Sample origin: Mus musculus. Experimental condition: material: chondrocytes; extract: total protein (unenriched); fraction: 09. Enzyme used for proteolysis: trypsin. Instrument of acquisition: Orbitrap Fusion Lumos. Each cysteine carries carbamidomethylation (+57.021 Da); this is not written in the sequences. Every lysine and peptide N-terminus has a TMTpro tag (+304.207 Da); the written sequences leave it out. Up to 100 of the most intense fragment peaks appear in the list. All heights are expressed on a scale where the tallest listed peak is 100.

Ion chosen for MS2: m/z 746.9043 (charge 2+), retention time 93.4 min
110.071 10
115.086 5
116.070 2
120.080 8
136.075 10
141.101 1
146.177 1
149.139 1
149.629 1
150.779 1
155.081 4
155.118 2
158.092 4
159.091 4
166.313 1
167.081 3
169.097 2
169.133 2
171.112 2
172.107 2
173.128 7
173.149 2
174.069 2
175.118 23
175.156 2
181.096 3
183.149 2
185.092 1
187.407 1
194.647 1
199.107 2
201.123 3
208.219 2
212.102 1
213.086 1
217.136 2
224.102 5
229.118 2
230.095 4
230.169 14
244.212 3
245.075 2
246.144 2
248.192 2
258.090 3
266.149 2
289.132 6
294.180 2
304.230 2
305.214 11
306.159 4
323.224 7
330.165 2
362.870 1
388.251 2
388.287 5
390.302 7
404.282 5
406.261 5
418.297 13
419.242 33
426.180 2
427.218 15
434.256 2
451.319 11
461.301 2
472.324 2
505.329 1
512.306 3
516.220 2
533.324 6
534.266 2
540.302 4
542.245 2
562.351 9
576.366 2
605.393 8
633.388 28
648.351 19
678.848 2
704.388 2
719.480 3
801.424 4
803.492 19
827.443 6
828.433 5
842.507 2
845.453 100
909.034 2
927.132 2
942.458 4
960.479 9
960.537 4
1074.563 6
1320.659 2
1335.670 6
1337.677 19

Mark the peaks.
175.12 is y1 +R; 306.16 is y2 +M; 419.24 is y3 +I; 534.27 is y4 +D; 845.45 is y7 +PTL; 960.48 is y8 +D; 418.30 is b1 +L; 533.32 is b2 +D; 648.35 is b3 +D; 1074.56 is b7; 158.09 is y1-NH3; 289.13 is y2-NH3; 827.44 is y7-H2O; 828.43 is b5-H2O; 390.30 is a1; 505.33 is a2; 171.11 is int(PT-CO); 181.10 is int(PT-H2O); 185.09 is int(DP-CO); 199.11 is int(PT); 201.12 is int(LD-CO); 213.09 is int(DP); 229.12 is int(LD); 330.17 is int(TLD); 427.22 is int(DPTL); 540.30 is int(PTLDI); 305.21 is intact tag

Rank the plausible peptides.
- LDDPTLDIMR, probability 0.99